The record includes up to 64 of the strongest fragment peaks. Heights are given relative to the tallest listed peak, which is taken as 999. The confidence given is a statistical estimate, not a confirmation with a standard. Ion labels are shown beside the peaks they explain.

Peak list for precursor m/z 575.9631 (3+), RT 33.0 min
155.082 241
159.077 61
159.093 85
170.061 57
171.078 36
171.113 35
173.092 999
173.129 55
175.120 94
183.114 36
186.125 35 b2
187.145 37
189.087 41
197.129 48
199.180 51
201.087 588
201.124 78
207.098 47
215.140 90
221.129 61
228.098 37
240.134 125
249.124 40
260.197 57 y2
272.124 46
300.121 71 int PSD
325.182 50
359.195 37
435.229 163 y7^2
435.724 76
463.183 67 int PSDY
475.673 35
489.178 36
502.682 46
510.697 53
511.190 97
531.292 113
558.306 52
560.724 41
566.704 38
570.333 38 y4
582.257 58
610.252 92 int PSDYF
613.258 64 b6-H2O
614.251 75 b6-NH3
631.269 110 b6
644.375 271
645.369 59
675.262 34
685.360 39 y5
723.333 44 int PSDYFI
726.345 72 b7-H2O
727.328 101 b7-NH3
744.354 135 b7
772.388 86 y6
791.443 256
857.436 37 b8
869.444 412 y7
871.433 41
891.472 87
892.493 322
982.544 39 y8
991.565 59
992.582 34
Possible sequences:
1. GKDDNTLLPSDYFIK, probability 0.99
Further peaks fit a co-eluting peptide: GTVTFLNELR (2+, m/z 575.32): b2 (159.08) | y1 (175.12) | b4 (359.20) | y4 (531.29) | y5 (644.38) | y6 (791.44) | y7 (892.49) | y8 (991.57)

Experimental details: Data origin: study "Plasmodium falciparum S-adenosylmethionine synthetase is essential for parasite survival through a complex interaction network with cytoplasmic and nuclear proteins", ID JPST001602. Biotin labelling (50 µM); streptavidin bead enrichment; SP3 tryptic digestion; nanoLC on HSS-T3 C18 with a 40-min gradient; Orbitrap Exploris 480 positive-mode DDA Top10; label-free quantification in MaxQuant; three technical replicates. The sample: organism: Plasmodium falciparum; strain: NF54; extract: streptavidin pull-down of biotinylated proteins; method: nanoLC-MS/MS Orbitrap Exploris 480 DDA positive mode. Proteolysis: trypsin. Fragmentation mode: HCD.